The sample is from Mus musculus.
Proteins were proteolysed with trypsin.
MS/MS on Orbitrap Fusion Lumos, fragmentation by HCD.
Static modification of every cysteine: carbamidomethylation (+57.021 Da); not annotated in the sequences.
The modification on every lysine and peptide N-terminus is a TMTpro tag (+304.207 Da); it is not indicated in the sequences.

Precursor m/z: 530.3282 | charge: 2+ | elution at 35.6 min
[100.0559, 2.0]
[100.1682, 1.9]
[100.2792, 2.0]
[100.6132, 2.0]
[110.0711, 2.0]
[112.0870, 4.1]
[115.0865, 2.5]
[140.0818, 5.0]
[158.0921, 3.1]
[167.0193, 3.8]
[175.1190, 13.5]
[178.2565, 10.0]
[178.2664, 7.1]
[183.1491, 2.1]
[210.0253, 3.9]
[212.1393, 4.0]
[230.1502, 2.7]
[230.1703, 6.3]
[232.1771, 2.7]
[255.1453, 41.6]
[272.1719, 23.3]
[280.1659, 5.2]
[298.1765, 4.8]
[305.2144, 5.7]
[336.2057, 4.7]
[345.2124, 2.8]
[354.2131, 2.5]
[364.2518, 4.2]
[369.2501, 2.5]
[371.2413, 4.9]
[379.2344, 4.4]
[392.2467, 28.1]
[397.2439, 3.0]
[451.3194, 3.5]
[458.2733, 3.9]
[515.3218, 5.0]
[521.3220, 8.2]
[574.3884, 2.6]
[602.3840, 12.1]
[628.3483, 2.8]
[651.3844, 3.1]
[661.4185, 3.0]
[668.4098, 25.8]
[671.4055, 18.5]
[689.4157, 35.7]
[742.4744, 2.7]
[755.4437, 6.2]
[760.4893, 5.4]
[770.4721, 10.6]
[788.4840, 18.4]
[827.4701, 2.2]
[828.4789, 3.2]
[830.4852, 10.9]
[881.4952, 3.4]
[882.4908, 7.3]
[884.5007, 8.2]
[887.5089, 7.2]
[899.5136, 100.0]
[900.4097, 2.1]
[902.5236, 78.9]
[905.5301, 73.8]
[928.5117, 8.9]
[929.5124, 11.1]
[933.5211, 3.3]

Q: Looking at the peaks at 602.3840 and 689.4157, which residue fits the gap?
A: The gap comes to 87.0317. The residue that fits is serine (S), residue mass 87.0320.

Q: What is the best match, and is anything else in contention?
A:
1) SPLSVPR - 98%

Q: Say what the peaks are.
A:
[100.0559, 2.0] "?"
[100.1682, 1.9] "?"
[100.2792, 2.0] "?"
[100.6132, 2.0] "?"
[110.0711, 2.0] "?"
[112.0870, 4.1] "imm. R-17"
[115.0865, 2.5] "?"
[140.0818, 5.0] "?"
[158.0921, 3.1] "y1-17"
[167.0193, 3.8] "?"
[175.1190, 13.5] "y1"
[178.2565, 10.0] "?"
[178.2664, 7.1] "?"
[183.1491, 2.1] "?"
[210.0253, 3.9] "?"
[212.1393, 4.0] "?"
[230.1502, 2.7] "?"
[230.1703, 6.3] "?"
[232.1771, 2.7] "?"
[255.1453, 41.6] "y2-17"
[272.1719, 23.3] "y2"
[280.1659, 5.2] "int PLS-18"
[298.1765, 4.8] "int PLS"
[305.2144, 5.7] "tag ion"
[336.2057, 4.7] "?"
[345.2124, 2.8] "?"
[354.2131, 2.5] "y3-17"
[364.2518, 4.2] "a1"
[369.2501, 2.5] "?"
[371.2413, 4.9] "y3"
[379.2344, 4.4] "?"
[392.2467, 28.1] "b1"
[397.2439, 3.0] "int PLSV"
[451.3194, 3.5] "?"
[458.2733, 3.9] "y4"
[515.3218, 5.0] "?"
[521.3220, 8.2] "precursor-18^2"
[574.3884, 2.6] "a3"
[602.3840, 12.1] "b3"
[628.3483, 2.8] "?"
[651.3844, 3.1] "y6-17"
[661.4185, 3.0] "a4"
[668.4098, 25.8] "y6"
[671.4055, 18.5] "b4-18"
[689.4157, 35.7] "b4"
[742.4744, 2.7] "?"
[755.4437, 6.2] "?"
[760.4893, 5.4] "a5"
[770.4721, 10.6] "b5-18"
[788.4840, 18.4] "b5"
[827.4701, 2.2] "?"
[828.4789, 3.2] "?"
[830.4852, 10.9] "?"
[881.4952, 3.4] "?"
[882.4908, 7.3] "?"
[884.5007, 8.2] "?"
[887.5089, 7.2] "?"
[899.5136, 100.0] "?"
[900.4097, 2.1] "?"
[902.5236, 78.9] "?"
[905.5301, 73.8] "?"
[928.5117, 8.9] "?"
[929.5124, 11.1] "?"
[933.5211, 3.3] "?"

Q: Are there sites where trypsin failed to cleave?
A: No, none.

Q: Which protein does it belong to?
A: Phosphatidylinositol-3-phosphatase SAC1 (Sacm1l, Q9EP69), residues 511 to 517; it is shared, with other genes numbering 2.

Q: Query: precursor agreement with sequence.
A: Calculated m/z: 530.3277; error: +0.9 ppm.